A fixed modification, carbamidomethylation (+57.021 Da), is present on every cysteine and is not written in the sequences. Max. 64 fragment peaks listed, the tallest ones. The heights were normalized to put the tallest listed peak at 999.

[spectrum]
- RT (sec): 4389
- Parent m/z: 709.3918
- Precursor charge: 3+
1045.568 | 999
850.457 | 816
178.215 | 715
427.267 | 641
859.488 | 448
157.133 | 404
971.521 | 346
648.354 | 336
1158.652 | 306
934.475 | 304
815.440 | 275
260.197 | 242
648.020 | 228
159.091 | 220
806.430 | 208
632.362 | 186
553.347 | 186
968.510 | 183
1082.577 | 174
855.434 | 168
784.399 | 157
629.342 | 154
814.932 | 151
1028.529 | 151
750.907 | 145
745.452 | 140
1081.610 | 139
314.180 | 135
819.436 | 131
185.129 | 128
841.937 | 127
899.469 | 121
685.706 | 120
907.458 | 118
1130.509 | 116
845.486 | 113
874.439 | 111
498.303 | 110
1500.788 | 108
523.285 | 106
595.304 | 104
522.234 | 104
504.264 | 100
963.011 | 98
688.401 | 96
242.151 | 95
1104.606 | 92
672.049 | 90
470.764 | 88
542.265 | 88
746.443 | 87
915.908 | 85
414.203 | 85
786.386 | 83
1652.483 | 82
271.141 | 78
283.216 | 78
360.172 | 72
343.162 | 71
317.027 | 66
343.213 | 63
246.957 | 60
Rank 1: ALK(+114.04)AQNDLIWNIKDELK 99%
Modified residues: a diglycine remnant of ubiquitin on K3
Molecular formula: C95H156N26O29
Monoisotopic mass: 2125.1532 Da
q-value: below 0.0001
From protein: Poly [ADP-ribose] polymerase 1 (PARP1, P09874)
Peak assignments: [(1045.568, "y(8)"), (850.457, "y(14)++"), (427.267, "b(3)"), (859.488, "y(7)"), (157.133, "a(2)"), (971.521, "y(15)++"), (648.354, "y(15)+++ iso1"), (1158.652, "y(9)"), (815.440, "y(13)++ iso1"), (260.197, "y(2)"), (648.020, "y(15)+++"), (159.091, "imm W"), (806.430, "y(13)-NH3++"), (632.362, "y(5)"), (968.510, "b(8)"), (855.434, "b(7)"), (814.932, "y(13)++"), (1028.529, "y(8)-NH3"), (750.907, "y(12)++"), (745.452, "y(6)"), (1081.610, "b(9)"), (314.180, "internal-K(+114.04)A"), (185.129, "b(2)"), (841.937, "y(14)-NH3++"), (498.303, "b(4)"), (1500.788, "y(12)"), (523.285, "y(8)++"), (504.264, "y(4)"), (963.011, "y(15)-NH3++"), (343.162, "internal-NDL")]

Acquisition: Origin (species): Homo sapiens. Sample conditions: strain: HEK293T; material: cells; genotype: mysterin RING finger mutant (H4014N) overexpression; extract: K-ε-GG ubiquitin remnant peptide enrichment. Proteins were cut into peptides with trypsin. The peptide ions were fragmented by HCD; the mass spectrometer was Orbitrap Fusion Lumos.